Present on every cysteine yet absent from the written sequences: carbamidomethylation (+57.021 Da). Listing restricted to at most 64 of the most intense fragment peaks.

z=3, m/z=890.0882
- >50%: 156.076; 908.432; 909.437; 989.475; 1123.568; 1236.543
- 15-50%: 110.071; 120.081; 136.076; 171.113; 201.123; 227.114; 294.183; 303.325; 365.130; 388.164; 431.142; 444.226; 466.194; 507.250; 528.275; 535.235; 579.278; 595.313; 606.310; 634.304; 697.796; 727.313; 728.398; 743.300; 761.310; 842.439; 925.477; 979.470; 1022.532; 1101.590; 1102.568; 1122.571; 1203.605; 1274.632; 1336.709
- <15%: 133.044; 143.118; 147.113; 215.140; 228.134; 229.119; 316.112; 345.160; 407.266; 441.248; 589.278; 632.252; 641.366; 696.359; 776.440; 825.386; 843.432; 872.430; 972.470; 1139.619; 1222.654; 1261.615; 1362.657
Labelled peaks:
110.071: imm. H
120.081: imm. F
133.044: imm. C(cam)
143.118: a2
156.076: y1
171.113: b2
227.114: y2
228.134: b3
365.130: int GCF
388.164: b4
441.248: y4
528.275: y5
535.235: b5
606.310: a6
634.304: b6
641.366: y6
728.398: y7
842.439: y8
925.477: y9-CH4SO
989.475: y9
1102.568: y10
1203.605: y11
1274.632: y12
Proposed peptide: VAGCFVSTGTGGGNEATIM(+15.99)NSLSTLAH [0.99]
Mods: oxidation on M19 | Calculated monoisotopic mass: 2667.2269 Da | Precursor mass error: +6.0 ppm | Explained intensity: 41% | Cleavages seen: 16 of 26 | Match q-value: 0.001 | Precursor neutral mass: 2667.243 Da | Peptide ends: one end was not made by the enzyme | Order not fixed by the main ion series: V1-A2, S7-E15, T24-L25

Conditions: The digesting enzyme was trypsin. Fragmentation used: HCD.